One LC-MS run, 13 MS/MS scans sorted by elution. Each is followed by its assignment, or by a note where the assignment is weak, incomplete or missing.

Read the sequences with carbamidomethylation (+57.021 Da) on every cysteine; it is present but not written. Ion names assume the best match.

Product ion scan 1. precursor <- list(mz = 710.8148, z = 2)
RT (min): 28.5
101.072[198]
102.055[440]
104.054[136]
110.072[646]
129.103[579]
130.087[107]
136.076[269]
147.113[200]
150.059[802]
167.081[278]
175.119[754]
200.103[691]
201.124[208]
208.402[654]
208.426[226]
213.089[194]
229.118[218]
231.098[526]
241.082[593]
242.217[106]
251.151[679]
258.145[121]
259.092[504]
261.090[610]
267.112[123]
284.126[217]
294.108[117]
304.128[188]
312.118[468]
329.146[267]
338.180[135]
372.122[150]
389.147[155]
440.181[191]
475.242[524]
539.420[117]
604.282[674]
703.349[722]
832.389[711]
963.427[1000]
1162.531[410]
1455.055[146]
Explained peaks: 175.119: y1 +R | 338.180: y2 +Y | 475.242: y3 +H | 604.282: y4 +E | 703.349: y5 +V | 832.389: y6 +E | 963.427: y7 +M | 1162.531: y9 +AQ | 259.092: b2 +EE | 241.082: b2-H2O | 312.118: b3-H2O | 440.181: b4-H2O | 102.055: a1 | 231.098: a2 | 200.103: internal-AQ | 201.124: internal-EV-CO | 229.118: internal-EV | 261.090: internal-ME | 329.146: internal-EAQ | 389.147: internal-QME | 101.072: immonium Q | 104.054: immonium M | 110.072: immonium H | 136.076: immonium Y
Likeliest peptide: EEAQMEVEHYR
How sure: secure
Competing matches: n/a
Mods: none; Calculated monoisotopic mass: 1419.6089 Da; Error: +4.3 ppm; Bond coverage: 8 of 10; Order not shown by the fragments: A3-Q4

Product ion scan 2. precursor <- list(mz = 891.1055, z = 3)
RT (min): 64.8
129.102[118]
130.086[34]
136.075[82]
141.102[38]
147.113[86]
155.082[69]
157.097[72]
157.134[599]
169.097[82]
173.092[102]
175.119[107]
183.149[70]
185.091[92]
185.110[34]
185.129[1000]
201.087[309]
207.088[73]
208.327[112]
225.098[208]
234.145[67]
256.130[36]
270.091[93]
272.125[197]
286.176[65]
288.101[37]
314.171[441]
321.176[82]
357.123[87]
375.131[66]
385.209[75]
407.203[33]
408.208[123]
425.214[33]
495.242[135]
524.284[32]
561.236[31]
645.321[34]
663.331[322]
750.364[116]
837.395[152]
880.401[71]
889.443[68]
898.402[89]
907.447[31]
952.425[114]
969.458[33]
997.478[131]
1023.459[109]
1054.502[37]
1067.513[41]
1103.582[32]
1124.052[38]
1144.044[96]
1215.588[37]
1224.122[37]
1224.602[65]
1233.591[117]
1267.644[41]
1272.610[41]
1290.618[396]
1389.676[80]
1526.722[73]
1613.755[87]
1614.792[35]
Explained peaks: 175.119: y1 +R | 889.443: y14 2+ | 1067.513: y17 2+ +ENL | 1124.052: y18 2+ +L | 1224.122: y20 2+ +TV | 1267.644: y21 2+ +S | 225.098: b2 +HS | 425.214: b4 +TV | 1215.588: y20-NH3 2+ | 207.088: b2-H2O | 407.203: b4-H2O | 136.075: immonium Y
Likeliest peptide: HSTVLENLPNKADRDQYELLCR
How sure: probable
Competing matches: n/a
Mods: only the fixed ones; Calculated monoisotopic mass: 2670.3184 Da; Error: -8.9 ppm; Bond coverage: 6 of 21; Order not shown by the fragments: T3-V4, E6-L8, P9-C21

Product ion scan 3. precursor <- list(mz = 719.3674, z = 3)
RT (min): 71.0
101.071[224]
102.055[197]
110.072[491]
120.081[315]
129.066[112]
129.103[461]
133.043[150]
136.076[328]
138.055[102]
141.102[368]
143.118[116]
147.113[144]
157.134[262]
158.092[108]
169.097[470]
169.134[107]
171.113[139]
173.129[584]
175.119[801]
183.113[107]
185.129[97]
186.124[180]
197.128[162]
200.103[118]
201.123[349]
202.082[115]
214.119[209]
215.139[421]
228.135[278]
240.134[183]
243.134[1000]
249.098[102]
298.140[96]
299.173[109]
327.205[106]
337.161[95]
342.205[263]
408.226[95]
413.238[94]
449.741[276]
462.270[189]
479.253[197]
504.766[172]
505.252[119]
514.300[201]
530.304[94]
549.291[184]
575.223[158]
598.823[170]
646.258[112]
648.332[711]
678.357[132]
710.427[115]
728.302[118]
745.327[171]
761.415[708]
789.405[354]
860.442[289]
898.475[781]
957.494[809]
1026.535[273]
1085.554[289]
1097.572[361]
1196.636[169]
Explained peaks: 175.119: y1 +R | 530.304: y5 | 789.405: y8 +AGM | 860.442: y9 +A | 957.494: y10 +P | 479.253: y10 2+ | 1085.554: y12 +GA | 202.082: b2 +SN | 575.223: b5 +CNV | 646.258: b6 +A | 745.327: b7 +V | 158.092: y1-NH3 | 728.302: b7-NH3 | 200.103: internal-AAG | 228.135: internal-VGA | 240.134: internal-APA | 327.205: internal-VIN | 133.043: immonium C(cam)
Likeliest peptide: SNCNVAVINVGAPAAGMNAAVR
How sure: probable
Competing matches: n/a
Mods: only the fixed ones; Calculated monoisotopic mass: 2155.0626 Da; Error: +8.2 ppm; Bond coverage: 10 of 21; Order not shown by the fragments: S1-N2, C3-V5, I8-V10, G11-A12, A15-M17, N18-V21

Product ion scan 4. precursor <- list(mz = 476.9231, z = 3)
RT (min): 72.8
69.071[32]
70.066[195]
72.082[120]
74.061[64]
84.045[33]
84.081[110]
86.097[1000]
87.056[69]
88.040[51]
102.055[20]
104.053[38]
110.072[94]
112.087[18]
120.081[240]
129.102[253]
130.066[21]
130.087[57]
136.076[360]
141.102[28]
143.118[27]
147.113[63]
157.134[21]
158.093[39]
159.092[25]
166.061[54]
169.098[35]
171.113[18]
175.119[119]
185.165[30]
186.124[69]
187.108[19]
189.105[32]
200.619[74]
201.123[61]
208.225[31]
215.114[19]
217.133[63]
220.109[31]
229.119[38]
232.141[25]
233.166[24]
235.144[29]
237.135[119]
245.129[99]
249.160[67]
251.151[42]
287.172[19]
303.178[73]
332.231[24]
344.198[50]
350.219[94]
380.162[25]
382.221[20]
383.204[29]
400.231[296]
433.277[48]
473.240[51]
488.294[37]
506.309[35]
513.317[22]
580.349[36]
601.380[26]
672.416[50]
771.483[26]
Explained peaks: 175.119: y1 +R | 232.141: y2 +G | 303.178: y3 +A | 400.231: y4 +P | 200.619: y4 2+ | 513.317: y5 +L | 245.129: b2 +PF | 344.198: b3 +V | 473.240: b4 +E | 158.093: y1-NH3 | 215.114: y2-NH3 | 382.221: y4-H2O | 383.204: y4-NH3 | 217.133: a2 | 141.102: internal-PA-CO | 169.098: internal-PA | 201.123: internal-VE-CO | 229.119: internal-VE | 70.066: immonium P | 72.082: immonium V | 74.061: immonium T | 84.045: immonium E-H2O | 86.097: immonium L/I | 87.056: immonium N | 88.040: immonium D | 102.055: immonium E | 112.087: immonium R-NH3 | 120.081: immonium F
Likeliest peptide: PFVELDTNLPAGR
How sure: secure
Competing matches: n/a
Mods: none; Calculated monoisotopic mass: 1427.7409 Da; Error: +4.6 ppm; Bond coverage: 8 of 12; Order not shown by the fragments: P1-F2, L5-N8
Likely interfering peptide: VHLVGIDIFTGKK (3+), giving 147.113: y1 | 237.135: b2 | 332.231: y3 | 350.219: b3 | 433.277: y4 | 506.309: b5 | 580.349: y5

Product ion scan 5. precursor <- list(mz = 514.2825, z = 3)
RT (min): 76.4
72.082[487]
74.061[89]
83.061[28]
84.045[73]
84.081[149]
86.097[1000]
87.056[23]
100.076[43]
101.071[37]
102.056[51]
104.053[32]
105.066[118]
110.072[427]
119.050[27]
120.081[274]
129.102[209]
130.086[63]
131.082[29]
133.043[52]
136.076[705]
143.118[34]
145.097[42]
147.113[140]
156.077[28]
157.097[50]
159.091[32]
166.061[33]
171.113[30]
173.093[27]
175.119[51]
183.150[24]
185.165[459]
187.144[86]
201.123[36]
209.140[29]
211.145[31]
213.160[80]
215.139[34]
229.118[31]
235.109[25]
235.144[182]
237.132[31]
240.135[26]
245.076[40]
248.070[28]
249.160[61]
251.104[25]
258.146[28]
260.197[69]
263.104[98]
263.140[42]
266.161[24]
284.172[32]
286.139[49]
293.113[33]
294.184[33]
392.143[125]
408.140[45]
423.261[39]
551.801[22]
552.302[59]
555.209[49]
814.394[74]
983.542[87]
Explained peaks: none made
Likeliest peptide: no reliable match

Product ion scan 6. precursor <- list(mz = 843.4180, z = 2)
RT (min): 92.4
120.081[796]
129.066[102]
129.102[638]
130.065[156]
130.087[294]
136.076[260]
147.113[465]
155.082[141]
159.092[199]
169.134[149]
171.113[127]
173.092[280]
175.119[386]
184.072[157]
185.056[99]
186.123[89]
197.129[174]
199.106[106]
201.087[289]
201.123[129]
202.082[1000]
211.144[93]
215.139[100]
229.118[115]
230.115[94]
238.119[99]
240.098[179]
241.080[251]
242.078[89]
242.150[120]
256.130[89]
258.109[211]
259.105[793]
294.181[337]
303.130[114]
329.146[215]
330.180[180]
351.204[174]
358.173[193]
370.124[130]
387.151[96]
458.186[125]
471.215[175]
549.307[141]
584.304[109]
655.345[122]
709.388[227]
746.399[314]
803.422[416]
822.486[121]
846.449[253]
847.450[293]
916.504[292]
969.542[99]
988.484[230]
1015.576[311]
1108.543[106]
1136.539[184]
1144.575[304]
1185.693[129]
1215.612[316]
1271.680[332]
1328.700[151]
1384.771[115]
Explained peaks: 147.113: y1 +K | 294.181: y2 +F | 709.388: y6 | 969.542: y8 +FI | 201.087: b2 +AE | 329.146: b3 +Q | 458.186: b4 +E | 129.102: y1-H2O | 130.087: y1-NH3 | 173.092: a2 | 303.130: internal-SNT | 387.151: internal-EQE | 120.081: immonium F
Likeliest peptide: AEQEEEFISNTLFK isolated at M+1
How sure: probable
Competing matches: n/a
Mods: none; Calculated monoisotopic mass: 1683.7992 Da; Bond coverage: 7 of 13; Order not shown by the fragments: A1-E2, F7-I8, S9-L12
Likely interfering peptide: NSGMPSGSAAIAVLPVTLDTPMNRK (3+), giving 202.082: b2 | 259.105: b3 | 746.399: y6 | 1271.680: y11 | 1384.771: y12

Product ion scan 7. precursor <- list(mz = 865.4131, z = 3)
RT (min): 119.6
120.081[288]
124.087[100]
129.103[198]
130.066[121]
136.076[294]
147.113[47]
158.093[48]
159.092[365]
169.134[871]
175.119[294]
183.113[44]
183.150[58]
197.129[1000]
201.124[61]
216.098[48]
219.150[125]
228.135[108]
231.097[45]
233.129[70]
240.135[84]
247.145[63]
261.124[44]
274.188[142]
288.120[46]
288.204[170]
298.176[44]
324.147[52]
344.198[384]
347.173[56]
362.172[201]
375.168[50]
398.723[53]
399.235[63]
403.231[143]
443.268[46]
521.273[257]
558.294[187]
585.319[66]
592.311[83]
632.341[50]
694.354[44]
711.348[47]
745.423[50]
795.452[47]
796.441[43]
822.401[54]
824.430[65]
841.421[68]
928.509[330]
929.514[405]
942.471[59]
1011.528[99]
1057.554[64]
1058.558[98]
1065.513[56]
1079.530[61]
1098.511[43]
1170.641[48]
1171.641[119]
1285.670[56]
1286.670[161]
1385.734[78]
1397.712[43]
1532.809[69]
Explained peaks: 147.113: y1 +K | 521.273: y5 | 592.311: y6 +A | 822.401: y8 +TE | 1098.511: y10 +FE | 399.235: b3 +RLE | 585.319: b4 +W | 795.452: b6 +PL | 1011.528: b8 +SE | 1397.712: b12 | 129.103: y1-H2O | 288.120: internal-TEG | 298.176: internal-PLS | 375.168: internal-PGGY | 120.081: immonium F | 136.076: immonium Y | 159.092: immonium W
Likeliest peptide: RLEWPLSEVTEGVFETEAPGGYK
How sure: probable
Competing matches: n/a
Mods: none; Calculated monoisotopic mass: 2593.2700 Da; Error: -20.2 ppm; Bond coverage: 10 of 22; Order not shown by the fragments: R1-E3, P5-L6, S7-E8, V9-G12, F14-E15, T16-E17, P19-Y22

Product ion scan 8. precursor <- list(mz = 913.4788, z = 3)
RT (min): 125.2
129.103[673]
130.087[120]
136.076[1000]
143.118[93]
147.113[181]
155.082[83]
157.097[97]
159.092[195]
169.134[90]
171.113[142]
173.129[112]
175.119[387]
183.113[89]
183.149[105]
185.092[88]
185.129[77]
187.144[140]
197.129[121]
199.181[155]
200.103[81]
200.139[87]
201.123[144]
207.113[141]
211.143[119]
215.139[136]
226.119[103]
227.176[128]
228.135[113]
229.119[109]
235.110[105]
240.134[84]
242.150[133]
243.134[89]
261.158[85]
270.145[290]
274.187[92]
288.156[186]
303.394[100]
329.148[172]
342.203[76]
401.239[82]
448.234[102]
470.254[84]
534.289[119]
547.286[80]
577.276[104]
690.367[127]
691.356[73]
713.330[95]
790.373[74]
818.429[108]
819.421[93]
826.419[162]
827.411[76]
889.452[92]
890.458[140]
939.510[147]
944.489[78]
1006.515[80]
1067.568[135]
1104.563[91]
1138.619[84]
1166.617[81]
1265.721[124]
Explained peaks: 329.148: y2 +YF | 713.330: b7 | 826.419: b8 +L | 939.510: b9 +I | 470.254: b9 2+ | 1067.568: b10 +Q | 534.289: b10 2+ | 1166.617: b11 +V | 1265.721: b12 +V | 1006.515: b19 2+ | 818.429: b16-H2O 2+ | 1104.563: b21-H2O 2+ | 401.239: internal-VVTT | 136.076: immonium Y
Likeliest peptide: NRPNSGSLIQVVTTEGKTELTLAYF
How sure: probable
Competing matches: n/a
Mods: none; Calculated monoisotopic mass: 2737.4287 Da; Error: -5.1 ppm; Bond coverage: 8 of 24; Order not shown by the fragments: N1-S7, T13-E19, L20-A23, Y24-F25

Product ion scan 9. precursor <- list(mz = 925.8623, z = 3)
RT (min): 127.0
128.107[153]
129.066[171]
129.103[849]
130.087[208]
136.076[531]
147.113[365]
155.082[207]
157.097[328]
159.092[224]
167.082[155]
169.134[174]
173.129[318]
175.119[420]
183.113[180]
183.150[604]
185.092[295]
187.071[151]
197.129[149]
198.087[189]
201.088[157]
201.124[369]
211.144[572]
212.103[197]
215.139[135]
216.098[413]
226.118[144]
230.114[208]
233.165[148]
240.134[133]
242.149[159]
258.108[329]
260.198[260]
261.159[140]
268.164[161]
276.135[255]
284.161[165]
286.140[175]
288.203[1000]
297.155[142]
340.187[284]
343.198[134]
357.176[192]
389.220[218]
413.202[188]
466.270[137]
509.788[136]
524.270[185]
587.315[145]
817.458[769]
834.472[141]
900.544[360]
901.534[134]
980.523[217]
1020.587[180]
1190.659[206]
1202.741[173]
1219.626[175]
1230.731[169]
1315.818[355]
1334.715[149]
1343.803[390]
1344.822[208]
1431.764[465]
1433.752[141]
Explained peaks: 147.113: y1 +K | 260.198: y2 +L | 900.544: y8 | 201.124: b2 +VT | 129.103: y1-H2O | 130.087: y1-NH3 | 183.113: b2-H2O | 297.155: b3-H2O | 173.129: a2
Likeliest peptide: VTNTQIFQLQFHTGFIPLETTVLK
How sure: uncertain
Competing matches: n/a

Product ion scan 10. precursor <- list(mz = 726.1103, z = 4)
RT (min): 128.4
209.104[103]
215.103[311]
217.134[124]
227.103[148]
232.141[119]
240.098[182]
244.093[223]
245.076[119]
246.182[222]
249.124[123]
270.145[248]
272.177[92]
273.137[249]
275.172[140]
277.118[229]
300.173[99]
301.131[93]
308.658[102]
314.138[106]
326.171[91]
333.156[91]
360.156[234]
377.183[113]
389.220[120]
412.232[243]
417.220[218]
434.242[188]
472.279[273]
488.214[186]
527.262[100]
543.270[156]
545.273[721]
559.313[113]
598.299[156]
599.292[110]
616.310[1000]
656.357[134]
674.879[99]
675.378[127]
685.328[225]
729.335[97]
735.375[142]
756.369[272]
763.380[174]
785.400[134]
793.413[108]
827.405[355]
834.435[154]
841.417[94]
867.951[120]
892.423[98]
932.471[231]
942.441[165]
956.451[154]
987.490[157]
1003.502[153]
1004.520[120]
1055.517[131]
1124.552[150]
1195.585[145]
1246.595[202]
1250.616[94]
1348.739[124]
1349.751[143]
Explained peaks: 275.172: y3 +AGK | 412.232: y4 +H | 543.270: y5 +M | 656.357: y6 +L | 785.400: y7 +E | 932.471: y8 +F | 1003.502: y9 +A | 1246.595: y11 +NE | 215.103: b2 +VD | 942.441: b8 | 1055.517: b9 +L | 735.375: y13-H2O 2+ | 360.156: internal-PFD | 488.214: internal-PFDQ
Likeliest peptide: VDEFVTHNLPFDQINEAFELMHAGK
How sure: probable
Competing matches: n/a
Mods: none; Calculated monoisotopic mass: 2900.3803 Da; Error: +10.9 ppm; Bond coverage: 11 of 24; Order not shown by the fragments: V1-D2, E3-N8, P10-I14, N15-E16, A23-K25
Likely interfering peptide: AGYTDKVVIGMDVAASEFFR (3+), giving 598.299: y4 | 685.328: y5 | 756.369: y6 | 827.405: y7 | 834.435: b8 | 1250.616: b12

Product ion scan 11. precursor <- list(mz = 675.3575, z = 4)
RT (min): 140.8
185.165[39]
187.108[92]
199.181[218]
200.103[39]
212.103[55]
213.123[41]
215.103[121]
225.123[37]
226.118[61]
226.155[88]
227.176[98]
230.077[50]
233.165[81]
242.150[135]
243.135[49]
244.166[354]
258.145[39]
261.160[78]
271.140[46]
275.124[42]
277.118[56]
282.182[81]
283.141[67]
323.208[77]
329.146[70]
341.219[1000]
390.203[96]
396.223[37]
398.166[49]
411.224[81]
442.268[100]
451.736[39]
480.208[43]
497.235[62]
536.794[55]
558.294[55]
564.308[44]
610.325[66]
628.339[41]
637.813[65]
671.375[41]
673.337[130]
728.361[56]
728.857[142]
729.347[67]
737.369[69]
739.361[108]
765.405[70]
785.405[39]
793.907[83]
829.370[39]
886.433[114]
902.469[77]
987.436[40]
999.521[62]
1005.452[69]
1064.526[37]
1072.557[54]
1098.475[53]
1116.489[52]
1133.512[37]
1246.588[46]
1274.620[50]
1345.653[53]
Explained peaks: 244.166: y2 +PK | 341.219: y3 +P | 442.268: y4 +T | 628.339: y5 +W | 765.405: y6 +H | 902.469: y7 +H | 451.736: y7 2+ | 1072.557: y9 +GI | 536.794: y9 2+ | 1274.620: y11 +SD | 637.813: y11 2+ | 1345.653: y12 +A | 673.337: y12 2+ | 737.369: y13 2+ +Q | 793.907: y14 2+ +L | 215.103: b2 +VD | 329.146: b3 +N | 497.235: b5 +PA | 610.325: b6 +I | 739.361: b7 +E | 886.433: b8 +F | 999.521: b9 +L | 226.155: y2-H2O | 323.208: y3-H2O | 213.123: y4-NH3 2+ | 728.361: y13-H2O 2+ | 728.857: y13-NH3 2+ | 785.405: y14-NH3 2+ | 480.208: b5-NH3 | 187.108: a2 | 199.181: internal-LL-CO | 200.103: internal-QA | 212.103: internal-NP | 225.123: internal-IE-H2O | 227.176: internal-LL | 230.077: internal-DN | 233.165: internal-FL-CO | 242.150: internal-LQ | 243.135: internal-IE | 261.160: internal-FL | 275.124: internal-HH | 277.118: internal-EF | 282.182: internal-PAI | 283.141: internal-NPA | 390.203: internal-IEF | 396.223: internal-NPAI | 398.166: internal-DNPA | 411.224: internal-PAIE | 558.294: internal-PAIEF | 671.375: internal-PAIEFL
Likeliest peptide: VDNPAIEFLLLQASDGIHHWTPPK
How sure: secure
Competing matches: n/a
Mods: none; Calculated monoisotopic mass: 2697.3915 Da; Error: +3.5 ppm; Bond coverage: 18 of 23; Order not shown by the fragments: V1-D2, P4-A5, S14-D15, G16-I17, P23-K24

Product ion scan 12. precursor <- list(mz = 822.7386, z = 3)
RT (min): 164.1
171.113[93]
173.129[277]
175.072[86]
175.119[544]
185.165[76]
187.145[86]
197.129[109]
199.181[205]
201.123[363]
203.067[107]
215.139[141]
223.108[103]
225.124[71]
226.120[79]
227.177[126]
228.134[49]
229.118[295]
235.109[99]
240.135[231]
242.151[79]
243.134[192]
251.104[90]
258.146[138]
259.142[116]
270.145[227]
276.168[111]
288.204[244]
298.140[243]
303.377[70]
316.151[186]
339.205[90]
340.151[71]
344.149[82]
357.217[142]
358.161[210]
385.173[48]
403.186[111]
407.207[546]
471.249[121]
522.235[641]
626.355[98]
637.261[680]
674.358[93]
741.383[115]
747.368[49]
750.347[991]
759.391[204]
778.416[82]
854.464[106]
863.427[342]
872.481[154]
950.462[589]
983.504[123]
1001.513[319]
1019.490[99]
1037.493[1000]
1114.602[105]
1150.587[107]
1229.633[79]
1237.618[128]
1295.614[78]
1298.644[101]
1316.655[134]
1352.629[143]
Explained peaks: 175.119: y1 +R | 276.168: y2 +T | 407.207: y3 +M | 522.235: y4 +D | 637.261: y5 +D | 750.347: y6 +L | 863.427: y7 +L | 950.462: y8 +S | 1037.493: y9 +S | 1150.587: y10 +L | 1237.618: y11 +S | 1352.629: y12 +D | 258.146: b2 +EK | 357.217: b3 +V | 759.391: b7 | 872.481: b8 +L | 1001.513: b9 +E | 1114.602: b10 +I | 1229.633: b11 +D | 1316.655: b12 +S | 259.142: y2-NH3 | 1019.490: y9-H2O | 240.135: b2-H2O | 339.205: b3-H2O | 626.355: b6-H2O | 741.383: b7-H2O | 854.464: b8-H2O | 983.504: b9-H2O | 1298.644: b12-H2O | 173.129: internal-SI-CO | 175.072: internal-SS | 199.181: internal-LL-CO | 201.123: internal-SI | 203.067: internal-DS | 215.139: internal-LE-CO | 225.124: internal-LE-H2O | 227.177: internal-LL | 229.118: internal-ID | 243.134: internal-LE | 298.140: internal-SID-H2O | 316.151: internal-SID | 340.151: internal-DLE-H2O | 358.161: internal-DLE | 403.186: internal-SSID | 471.249: internal-IDLE
Likeliest peptide: EKVSSIDLEIDSLSSLLDDMTR
How sure: secure
Competing matches: n/a
Mods: none; Calculated monoisotopic mass: 2465.2207 Da; Error: -10.8 ppm; Bond coverage: 17 of 21; Order not shown by the fragments: E1-K2, S4-D7

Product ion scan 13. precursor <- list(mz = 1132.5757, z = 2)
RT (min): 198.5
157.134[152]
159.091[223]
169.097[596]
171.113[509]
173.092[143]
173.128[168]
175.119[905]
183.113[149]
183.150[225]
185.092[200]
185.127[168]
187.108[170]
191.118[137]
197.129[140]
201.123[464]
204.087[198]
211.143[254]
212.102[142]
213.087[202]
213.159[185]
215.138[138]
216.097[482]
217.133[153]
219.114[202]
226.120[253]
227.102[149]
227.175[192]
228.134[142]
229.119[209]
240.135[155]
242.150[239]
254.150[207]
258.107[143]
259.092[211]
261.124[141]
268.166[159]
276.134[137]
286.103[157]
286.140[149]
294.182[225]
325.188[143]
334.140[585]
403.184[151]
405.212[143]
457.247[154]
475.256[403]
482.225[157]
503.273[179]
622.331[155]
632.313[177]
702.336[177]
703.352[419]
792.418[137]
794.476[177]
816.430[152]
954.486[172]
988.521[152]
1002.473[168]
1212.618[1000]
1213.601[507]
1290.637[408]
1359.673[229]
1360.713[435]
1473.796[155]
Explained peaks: 175.119: y1 +R | 503.273: y4 +AWA | 632.313: y5 +E | 703.352: y6 +A | 816.430: y7 +I | 988.521: y9 +TA | 1290.637: y12 +SNT | 228.134: b2 +VQ | 1212.618: b11-CH4SO | 159.091: immonium W
Likeliest peptide: VQRAVCM[+15.9949]LSNTTAIAEAWAR
How sure: probable
Competing matches: n/a
Mods: oxidation on M7; Calculated monoisotopic mass: 2263.1202 Da; Error: +7.4 ppm; Bond coverage: 8 of 19; Order not shown by the fragments: V1-Q2, R3-L8, S9-T11, T12-A13, A17-A19

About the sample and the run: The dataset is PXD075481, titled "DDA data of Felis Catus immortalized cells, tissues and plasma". Derived from Felis catus. Proteins were subjected to digestion with trypsin. The spectra come from Q Exactive HF, and fragmentation was by HCD.